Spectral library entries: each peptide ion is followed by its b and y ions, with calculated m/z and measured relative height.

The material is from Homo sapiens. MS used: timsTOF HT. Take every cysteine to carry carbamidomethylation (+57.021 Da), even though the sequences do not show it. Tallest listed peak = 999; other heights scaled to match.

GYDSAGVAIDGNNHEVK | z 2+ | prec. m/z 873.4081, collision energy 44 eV
336.119(318) b3; 423.151(766) b4; 626.326(221) y5; 721.315(261) b8
797.390(517) y7; 912.417(999) y8; 1025.501(170) y9; 1096.538(556) y10
1252.628(318) y12; 1323.665(255) y13

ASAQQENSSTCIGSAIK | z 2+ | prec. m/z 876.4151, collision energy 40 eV
358.172(610) b4; 418.266(681) y4; 475.287(804) y5; 486.231(937) b5
588.372(318) y6; 615.273(557) b6; 729.316(371) b7; 849.450(645) y8
936.482(239) y9; 1023.514(336) y10; 1137.557(999) y11; 1266.599(442) y12
1394.658(477) y13

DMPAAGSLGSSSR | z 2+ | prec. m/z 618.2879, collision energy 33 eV
415.165(999) b4; 486.202(305) b5; 493.237(402) y5; 693.353(661) y7
750.374(409) y8; 821.411(759) y9; 892.448(402) y10; 989.501(156) y11

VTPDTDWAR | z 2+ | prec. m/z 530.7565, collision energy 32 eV
432.235(413) y3; 547.262(235) y4; 648.310(846) y5; 763.337(999) y6
860.390(699) y7

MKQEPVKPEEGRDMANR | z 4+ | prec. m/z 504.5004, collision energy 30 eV
260.143(333) b2; 410.198(900) y7(2+); 491.239(250) y4; 539.241(272) y9(2+)
587.767(507) y10(2+); 614.297(598) b5; 651.815(651) y11(2+); 749.875(999) y13(2+)
814.396(870) y14(2+); 841.460(333) b7

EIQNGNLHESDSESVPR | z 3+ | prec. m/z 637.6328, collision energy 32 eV
243.134(235) b2; 371.240(213) y3; 458.272(317) y4; 571.757(999) y10(2+)
587.315(377) y5; 628.299(459) y11(2+); 685.321(732) y12(2+); 713.831(688) y13(2+)
770.853(273) y14(2+); 834.882(797) y15(2+); 876.406(202) y8

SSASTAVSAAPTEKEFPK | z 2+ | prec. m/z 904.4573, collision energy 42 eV
244.166(999) y2; 505.225(451) b6; 604.294(430) b7; 762.363(201) b9
833.400(305) b10; 975.515(319) y8; 1046.552(583) y9; 1204.621(180) y11
1374.726(298) y13

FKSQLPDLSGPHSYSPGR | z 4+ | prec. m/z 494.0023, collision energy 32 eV
329.193(539) y3; 416.225(441) y4; 579.289(735) y5; 636.802(754) y12(2+)
666.321(940) y6; 685.328(646) y13(2+); 803.379(999) y7; 816.425(568) b7
1044.486(607) y10